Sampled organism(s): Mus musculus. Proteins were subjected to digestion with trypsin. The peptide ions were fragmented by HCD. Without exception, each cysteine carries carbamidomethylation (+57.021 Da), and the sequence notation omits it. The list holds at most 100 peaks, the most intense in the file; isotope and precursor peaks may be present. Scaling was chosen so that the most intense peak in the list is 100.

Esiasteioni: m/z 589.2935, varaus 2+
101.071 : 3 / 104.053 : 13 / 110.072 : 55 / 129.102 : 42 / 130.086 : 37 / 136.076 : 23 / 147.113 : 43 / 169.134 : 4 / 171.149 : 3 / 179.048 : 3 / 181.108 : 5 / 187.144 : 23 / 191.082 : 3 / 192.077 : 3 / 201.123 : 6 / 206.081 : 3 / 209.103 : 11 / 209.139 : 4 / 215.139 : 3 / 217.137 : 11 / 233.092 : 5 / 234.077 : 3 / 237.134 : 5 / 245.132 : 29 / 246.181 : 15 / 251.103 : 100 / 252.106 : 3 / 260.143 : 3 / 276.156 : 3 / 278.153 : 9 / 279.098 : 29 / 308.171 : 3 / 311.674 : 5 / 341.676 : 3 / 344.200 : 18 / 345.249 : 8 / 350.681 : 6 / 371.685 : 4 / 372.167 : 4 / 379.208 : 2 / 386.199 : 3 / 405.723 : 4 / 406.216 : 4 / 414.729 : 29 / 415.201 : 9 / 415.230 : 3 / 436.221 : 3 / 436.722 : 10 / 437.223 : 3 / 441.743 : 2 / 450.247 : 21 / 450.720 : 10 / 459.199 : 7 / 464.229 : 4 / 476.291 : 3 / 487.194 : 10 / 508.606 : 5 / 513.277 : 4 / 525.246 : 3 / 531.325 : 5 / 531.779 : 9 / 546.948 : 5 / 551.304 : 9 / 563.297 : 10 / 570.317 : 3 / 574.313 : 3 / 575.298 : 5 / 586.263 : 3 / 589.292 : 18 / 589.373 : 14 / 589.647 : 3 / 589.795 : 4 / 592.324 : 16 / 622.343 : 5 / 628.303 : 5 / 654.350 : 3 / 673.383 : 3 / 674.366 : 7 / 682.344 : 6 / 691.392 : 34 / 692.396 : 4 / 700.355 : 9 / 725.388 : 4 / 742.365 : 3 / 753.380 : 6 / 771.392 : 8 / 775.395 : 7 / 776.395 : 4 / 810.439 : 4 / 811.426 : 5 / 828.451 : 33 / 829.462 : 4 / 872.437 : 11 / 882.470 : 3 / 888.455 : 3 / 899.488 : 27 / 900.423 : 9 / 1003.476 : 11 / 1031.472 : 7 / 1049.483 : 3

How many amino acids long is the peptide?
10 residues long.

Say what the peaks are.
  147.113 y1
  278.153 y2
  436.221 y4
  592.324 y5
  691.392 y6
  828.451 y7
  414.729 y7^2
  899.488 y8
  450.247 y8^2
  531.779 y9^2
  279.098 b2
  487.194 b4
  586.263 b5
  742.365 b6
  371.685 b6^2
  415.201 b7^2
  900.423 b8
  450.720 b8^2
  1031.472 b9
  129.102 y1-H2O
  130.086 y1-NH3
  260.143 y2-H2O
  574.313 y5-H2O
  575.298 y5-NH3
  673.383 y6-H2O
  674.366 y6-NH3
  810.439 y7-H2O
  811.426 y7-NH3
  405.723 y7-H2O^2
  406.216 y7-NH3^2
  251.103 a2
  459.199 a4
  872.437 a8
  1003.476 a9
  589.292 p^2
  181.108 internal-AH-CO
  209.103 internal-AH
  209.139 internal-HV-CO
  237.134 internal-HV
  308.171 internal-AHV
  372.167 internal-YAH
  104.053 imm M
  110.072 imm H
  136.076 imm Y
  252.106 a2+i
  415.230 y7^2+i
  589.795 p^2+i
  692.396 y6+i

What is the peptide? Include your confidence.
DYAHVRSAMK (confidence 99%)